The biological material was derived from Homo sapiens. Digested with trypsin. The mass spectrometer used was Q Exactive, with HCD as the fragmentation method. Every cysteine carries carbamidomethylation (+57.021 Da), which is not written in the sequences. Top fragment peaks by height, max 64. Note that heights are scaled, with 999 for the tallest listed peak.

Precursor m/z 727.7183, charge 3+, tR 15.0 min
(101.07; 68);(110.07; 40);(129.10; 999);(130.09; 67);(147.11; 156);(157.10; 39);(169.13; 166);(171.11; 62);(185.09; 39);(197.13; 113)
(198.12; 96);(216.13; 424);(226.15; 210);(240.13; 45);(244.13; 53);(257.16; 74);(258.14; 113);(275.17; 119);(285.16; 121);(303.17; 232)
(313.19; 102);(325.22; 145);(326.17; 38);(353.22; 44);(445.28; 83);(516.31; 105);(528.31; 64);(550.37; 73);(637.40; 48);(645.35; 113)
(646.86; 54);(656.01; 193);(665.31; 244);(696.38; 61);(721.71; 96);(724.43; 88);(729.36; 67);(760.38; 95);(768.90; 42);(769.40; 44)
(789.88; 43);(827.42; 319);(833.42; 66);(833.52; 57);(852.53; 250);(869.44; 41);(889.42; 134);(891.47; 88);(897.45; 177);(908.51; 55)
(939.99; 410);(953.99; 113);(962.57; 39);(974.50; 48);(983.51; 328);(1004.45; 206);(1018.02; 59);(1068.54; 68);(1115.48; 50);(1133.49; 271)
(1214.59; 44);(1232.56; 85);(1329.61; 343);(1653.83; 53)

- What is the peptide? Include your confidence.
    SKSPKPVKPVEDEDEAGLQK (high, 99%)

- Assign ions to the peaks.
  {"147.11": "y1", "275.17": "y2", "445.28": "y4", "516.31": "y5", "645.35": "y6", "760.38": "y7", "889.42": "y8", "1004.45": "y9", "1133.49": "y10", "1232.56": "y11", "1329.61": "y12", "665.31": "y12 2+", "729.36": "y13 2+", "1653.83": "y15", "827.42": "y15 2+", "891.47": "y16 2+", "939.99": "y17 2+", "983.51": "y18 2+", "656.01": "y18 3+", "216.13": "b2", "303.17": "b3", "528.31": "b5", "313.19": "b6 2+", "724.43": "b7", "852.53": "b8", "646.86": "b12 2+", "768.90": "b14 2+", "833.42": "b15 2+", "897.45": "b17 2+", "953.99": "b18 2+", "1018.02": "b19 2+", "129.10": "y1-H2O", "130.09": "y1-NH3", "257.16": "y2-H2O", "258.14": "y2-NH3", "1115.48": "y10-H2O", "974.50": "y18-H2O 2+", "198.12": "b2-H2O", "285.16": "b3-H2O", "721.71": "parent-H2O 3+", "157.10": "int. SP-CO", "169.13": "int. PV-CO", "171.11": "int. GL", "185.09": "int. SP", "197.13": "int. PV", "226.15": "int. PK", "325.22": "int. KPV", "326.17": "int. PVE", "550.37": "int. PKPVK", "101.07": "imm. Q", "769.40": "b14 2+ isotope"}